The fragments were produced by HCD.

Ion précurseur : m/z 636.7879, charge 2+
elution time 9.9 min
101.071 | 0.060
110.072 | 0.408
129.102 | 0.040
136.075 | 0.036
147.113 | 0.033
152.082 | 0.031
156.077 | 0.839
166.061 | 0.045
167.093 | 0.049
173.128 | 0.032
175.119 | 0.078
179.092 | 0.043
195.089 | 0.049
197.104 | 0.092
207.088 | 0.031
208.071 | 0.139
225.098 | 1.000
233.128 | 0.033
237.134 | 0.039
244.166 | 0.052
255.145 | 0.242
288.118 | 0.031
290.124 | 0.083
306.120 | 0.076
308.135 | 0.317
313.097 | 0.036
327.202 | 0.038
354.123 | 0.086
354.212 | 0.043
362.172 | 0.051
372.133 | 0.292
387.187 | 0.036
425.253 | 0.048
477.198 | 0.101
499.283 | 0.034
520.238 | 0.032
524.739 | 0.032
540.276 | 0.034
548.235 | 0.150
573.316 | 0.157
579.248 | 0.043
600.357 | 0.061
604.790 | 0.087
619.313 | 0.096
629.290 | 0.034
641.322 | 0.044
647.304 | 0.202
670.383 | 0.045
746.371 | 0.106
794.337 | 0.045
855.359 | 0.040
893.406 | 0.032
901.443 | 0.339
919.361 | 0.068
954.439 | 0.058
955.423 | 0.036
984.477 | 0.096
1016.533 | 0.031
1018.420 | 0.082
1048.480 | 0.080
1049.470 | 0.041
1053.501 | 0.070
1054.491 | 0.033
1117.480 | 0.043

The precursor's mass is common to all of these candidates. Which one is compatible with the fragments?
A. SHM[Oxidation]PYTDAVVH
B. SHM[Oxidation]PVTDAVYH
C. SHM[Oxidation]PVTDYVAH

Result: A, SHM[Oxidation]PYTDAVVH.

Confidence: 99%
Explained peaks:
imm H: 110.072
imm Y: 136.075
y1: 156.077
a2: 197.104
b2-18: 207.088
b2: 225.098
y2-18: 237.134
y2: 255.145
int(TDA): 288.118
b3-64: 308.135
b3-18: 354.123
y3: 354.212
int(PYT): 362.172
b3: 372.133
int(TDAV): 387.187
y4: 425.253
int(PYTD): 477.198
y9^2+: 524.739
y5: 540.276
int(PYTDA): 548.235
parent-64^2+: 604.790
y6: 641.322
int(PYTDAV): 647.304
b8-64: 855.359
y8: 901.443
b8: 919.361
y9-64: 984.477
b9: 1018.420
y9: 1048.480
b10-64: 1053.501
b10: 1117.480